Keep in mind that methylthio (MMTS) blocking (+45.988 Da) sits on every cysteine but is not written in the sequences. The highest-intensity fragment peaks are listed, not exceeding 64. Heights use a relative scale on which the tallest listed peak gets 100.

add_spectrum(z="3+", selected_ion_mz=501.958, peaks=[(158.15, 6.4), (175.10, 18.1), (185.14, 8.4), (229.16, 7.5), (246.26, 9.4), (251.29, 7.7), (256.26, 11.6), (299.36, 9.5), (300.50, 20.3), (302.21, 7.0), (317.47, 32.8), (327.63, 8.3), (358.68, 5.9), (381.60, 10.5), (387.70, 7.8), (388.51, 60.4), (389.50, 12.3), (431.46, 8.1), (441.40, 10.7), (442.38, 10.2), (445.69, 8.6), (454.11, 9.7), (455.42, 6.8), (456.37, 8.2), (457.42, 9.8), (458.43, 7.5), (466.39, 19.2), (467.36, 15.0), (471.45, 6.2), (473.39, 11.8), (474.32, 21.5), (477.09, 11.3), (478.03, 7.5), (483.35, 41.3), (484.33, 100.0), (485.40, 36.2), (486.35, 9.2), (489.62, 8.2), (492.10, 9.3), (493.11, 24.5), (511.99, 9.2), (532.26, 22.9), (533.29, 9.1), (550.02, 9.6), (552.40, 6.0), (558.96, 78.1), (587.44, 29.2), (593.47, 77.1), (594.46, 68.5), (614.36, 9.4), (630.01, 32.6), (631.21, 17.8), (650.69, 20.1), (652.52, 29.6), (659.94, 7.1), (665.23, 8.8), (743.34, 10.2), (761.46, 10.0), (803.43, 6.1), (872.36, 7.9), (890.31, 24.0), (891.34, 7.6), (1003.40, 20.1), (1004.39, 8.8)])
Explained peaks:
y1: 175.10
y2: 246.26
y3: 317.47
y4: 388.51
y5(2+): 251.29
y6: 614.36
y7: 761.46
y7(2+): 381.60
y10(2+): 552.40
y12(2+): 652.52
b7: 743.34
b8: 890.31
b8(2+): 445.69
b9: 1003.40
b10(2+): 558.96
b12(2+): 630.01
b13(2+): 665.23
y1-NH3: 158.15
y2-NH3: 229.16
y5-H2O: 483.35
b8-H2O: 872.36
b10-H2O(2+): 550.02
y4 M+1: 389.50
b8 M+1: 891.34
b9 M+1: 1004.39
Proposed peptide: SLSIQDVFILAAAR
Certainty: very high, 99%
Formula: C68H114N18O20
Bond coverage: 9 of 13
Observed mass: 1502.852 Da
Residues the ladder does not order: S1-L2, S3-I4, Q5-V7

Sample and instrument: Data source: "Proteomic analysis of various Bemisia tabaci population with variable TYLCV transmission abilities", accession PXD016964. Species of origin: Bemisia tabaci. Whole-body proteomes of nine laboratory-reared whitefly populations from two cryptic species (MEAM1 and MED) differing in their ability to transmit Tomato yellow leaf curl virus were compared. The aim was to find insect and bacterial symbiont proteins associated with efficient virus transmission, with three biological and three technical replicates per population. Enzyme used for proteolysis: trypsin. The mass spectrometer used for acquisition was LTQ Orbitrap Velos. Low-resolution MS/MS; allow 0.5 m/z on fragment masses.